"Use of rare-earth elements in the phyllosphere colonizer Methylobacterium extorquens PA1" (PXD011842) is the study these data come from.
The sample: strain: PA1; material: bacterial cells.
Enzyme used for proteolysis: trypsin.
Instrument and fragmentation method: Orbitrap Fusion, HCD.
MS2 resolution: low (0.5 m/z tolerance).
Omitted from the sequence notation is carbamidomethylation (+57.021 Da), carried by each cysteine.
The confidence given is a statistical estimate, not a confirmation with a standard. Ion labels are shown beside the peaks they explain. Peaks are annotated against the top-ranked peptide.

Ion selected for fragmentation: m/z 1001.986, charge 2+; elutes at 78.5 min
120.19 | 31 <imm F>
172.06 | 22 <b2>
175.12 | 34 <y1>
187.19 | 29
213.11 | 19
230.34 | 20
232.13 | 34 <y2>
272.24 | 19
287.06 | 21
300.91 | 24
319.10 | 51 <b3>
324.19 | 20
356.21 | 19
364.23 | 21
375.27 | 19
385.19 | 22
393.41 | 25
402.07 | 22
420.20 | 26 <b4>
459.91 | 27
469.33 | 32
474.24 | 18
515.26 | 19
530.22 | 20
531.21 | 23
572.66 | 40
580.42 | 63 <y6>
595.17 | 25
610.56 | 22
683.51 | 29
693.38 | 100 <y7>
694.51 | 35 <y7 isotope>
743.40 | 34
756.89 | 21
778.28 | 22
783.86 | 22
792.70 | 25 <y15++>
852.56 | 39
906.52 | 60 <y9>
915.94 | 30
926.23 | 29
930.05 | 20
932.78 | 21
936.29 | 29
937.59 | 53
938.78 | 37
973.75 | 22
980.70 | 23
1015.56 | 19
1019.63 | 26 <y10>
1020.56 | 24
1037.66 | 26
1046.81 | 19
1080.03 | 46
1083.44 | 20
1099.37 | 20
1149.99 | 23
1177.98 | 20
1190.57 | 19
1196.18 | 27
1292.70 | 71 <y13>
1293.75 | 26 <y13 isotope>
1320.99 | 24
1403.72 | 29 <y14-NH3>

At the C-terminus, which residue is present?
R, arginine.

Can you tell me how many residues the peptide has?
Length: 19 residues.

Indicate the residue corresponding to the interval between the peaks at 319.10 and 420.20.
The gap is 101.10, which matches threonine (T), residue mass 101.05.

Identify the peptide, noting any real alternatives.
NGFTYQGSEINVLGGSFGR, 0.99

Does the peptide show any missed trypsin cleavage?
None.

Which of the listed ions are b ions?
b2, b3 and b4.